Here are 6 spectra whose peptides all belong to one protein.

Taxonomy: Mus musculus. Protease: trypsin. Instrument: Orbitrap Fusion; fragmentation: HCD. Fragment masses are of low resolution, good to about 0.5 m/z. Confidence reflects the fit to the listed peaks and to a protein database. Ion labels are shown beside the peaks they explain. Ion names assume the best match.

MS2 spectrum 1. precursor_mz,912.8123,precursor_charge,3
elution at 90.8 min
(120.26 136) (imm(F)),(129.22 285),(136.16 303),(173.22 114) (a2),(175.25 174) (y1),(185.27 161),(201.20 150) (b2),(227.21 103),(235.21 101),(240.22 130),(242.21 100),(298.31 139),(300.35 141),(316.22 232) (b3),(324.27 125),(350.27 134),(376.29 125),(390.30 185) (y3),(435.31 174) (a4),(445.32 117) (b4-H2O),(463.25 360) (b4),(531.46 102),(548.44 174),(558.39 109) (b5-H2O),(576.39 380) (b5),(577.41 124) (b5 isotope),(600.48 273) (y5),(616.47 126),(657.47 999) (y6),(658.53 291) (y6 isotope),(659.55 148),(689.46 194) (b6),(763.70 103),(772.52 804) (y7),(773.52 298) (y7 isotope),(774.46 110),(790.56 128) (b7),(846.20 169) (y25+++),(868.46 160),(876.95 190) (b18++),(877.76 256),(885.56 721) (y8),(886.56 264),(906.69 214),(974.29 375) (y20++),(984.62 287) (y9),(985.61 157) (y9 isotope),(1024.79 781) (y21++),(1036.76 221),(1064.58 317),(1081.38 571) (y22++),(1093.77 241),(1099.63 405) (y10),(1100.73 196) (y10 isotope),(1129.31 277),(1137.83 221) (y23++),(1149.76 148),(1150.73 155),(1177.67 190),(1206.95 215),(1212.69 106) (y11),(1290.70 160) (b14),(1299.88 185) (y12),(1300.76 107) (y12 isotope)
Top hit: LSDFLITGGGKGSGFSLDVIDGPISQR - confident

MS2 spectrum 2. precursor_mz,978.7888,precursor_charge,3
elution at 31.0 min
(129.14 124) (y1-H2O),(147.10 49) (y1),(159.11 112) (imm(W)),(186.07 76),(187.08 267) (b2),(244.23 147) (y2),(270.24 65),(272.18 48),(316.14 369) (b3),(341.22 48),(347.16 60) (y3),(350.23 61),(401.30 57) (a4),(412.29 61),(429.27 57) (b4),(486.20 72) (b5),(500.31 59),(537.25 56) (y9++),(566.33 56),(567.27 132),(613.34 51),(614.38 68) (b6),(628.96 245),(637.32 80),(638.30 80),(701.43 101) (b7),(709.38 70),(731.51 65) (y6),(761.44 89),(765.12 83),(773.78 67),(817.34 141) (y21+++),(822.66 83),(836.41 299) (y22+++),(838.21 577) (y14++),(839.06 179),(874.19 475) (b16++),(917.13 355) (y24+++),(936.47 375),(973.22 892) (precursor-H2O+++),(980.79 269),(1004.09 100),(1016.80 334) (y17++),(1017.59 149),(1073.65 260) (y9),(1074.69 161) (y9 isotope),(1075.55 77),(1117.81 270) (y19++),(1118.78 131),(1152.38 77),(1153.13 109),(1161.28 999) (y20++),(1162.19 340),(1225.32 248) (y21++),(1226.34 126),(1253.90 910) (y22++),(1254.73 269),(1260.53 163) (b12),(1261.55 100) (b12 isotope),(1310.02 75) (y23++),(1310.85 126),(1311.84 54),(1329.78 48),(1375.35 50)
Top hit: GEELGKSSDLEDNRSEDSVRPWTCPK - confident

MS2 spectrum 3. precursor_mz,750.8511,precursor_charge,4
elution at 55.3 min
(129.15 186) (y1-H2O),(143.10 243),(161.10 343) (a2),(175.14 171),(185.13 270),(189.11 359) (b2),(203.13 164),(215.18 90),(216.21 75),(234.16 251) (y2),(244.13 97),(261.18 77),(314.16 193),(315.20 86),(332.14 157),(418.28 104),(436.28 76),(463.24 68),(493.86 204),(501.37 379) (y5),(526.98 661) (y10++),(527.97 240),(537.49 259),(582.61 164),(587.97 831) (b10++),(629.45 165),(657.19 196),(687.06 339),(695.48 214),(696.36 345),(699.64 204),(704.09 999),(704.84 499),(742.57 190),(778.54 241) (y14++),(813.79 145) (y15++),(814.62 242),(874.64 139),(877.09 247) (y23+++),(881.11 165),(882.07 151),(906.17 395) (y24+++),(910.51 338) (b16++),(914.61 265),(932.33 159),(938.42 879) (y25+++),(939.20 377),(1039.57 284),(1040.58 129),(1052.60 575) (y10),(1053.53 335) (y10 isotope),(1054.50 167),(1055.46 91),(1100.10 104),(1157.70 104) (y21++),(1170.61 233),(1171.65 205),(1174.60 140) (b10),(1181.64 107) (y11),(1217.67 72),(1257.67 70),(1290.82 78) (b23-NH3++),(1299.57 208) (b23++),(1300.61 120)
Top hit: STPSWQRSEDSLADQMEPTCHLPAVSK - confident

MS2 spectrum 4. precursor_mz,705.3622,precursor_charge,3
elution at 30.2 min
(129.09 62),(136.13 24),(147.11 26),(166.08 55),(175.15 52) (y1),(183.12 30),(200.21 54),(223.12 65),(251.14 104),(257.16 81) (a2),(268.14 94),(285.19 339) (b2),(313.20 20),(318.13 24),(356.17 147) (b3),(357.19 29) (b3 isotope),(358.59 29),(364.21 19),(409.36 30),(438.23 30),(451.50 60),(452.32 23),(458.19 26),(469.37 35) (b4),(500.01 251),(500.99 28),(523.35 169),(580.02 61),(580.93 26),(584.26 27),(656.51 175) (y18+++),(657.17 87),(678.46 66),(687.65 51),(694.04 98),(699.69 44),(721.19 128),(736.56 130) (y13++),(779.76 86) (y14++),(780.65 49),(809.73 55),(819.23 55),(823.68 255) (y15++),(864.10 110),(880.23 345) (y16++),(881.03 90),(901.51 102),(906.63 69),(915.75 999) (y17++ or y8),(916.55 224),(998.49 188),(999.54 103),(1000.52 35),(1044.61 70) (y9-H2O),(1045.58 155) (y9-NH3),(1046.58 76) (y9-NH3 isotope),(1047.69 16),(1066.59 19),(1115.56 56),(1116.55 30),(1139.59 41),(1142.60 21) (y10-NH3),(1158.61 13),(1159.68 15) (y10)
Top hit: FHALSSPQSPFPTTPTSRR - confident

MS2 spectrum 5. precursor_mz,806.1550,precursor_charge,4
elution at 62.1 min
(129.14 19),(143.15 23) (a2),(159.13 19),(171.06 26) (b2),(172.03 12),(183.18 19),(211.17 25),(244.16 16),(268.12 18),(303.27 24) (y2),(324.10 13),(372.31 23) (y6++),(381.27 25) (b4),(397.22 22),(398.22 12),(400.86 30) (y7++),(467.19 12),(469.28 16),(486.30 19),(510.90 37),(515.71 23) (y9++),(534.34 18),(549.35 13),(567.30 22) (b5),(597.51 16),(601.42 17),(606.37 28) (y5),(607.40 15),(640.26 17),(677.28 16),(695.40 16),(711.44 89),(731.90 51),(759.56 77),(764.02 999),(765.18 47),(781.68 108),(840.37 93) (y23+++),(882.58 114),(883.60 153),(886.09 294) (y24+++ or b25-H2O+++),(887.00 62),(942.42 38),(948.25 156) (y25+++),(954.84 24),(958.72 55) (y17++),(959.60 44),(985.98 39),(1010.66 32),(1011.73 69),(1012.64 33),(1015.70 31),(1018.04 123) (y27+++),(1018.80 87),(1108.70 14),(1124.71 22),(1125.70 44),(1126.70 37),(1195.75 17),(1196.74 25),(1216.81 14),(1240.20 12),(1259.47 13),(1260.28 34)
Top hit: VAPLWHSSSEVLSLADRTLETEGHGMDRK - confident

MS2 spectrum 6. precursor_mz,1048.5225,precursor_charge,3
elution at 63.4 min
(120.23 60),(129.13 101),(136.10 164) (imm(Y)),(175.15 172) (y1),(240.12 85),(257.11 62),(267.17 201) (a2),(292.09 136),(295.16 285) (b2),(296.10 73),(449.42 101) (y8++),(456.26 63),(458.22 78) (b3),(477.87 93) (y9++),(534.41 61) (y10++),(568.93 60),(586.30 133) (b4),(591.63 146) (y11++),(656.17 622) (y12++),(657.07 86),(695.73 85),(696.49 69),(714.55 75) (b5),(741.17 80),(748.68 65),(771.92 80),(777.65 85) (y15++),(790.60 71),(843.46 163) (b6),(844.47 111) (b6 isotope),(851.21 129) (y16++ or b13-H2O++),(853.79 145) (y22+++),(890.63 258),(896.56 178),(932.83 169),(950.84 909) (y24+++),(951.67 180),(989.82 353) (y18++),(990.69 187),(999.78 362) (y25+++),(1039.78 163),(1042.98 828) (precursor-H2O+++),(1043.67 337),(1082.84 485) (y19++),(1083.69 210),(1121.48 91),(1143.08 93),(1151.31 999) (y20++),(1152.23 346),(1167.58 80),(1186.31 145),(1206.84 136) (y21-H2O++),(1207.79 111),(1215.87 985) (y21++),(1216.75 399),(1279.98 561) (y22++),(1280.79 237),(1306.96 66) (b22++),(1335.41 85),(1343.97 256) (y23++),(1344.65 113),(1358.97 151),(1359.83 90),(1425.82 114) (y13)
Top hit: FFYQKEHWNYFGADENLGPVAVSIRR - confident

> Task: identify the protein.
Signal-induced proliferation-associated 1-like protein 1 (Sipa1l1, Q8C0T5).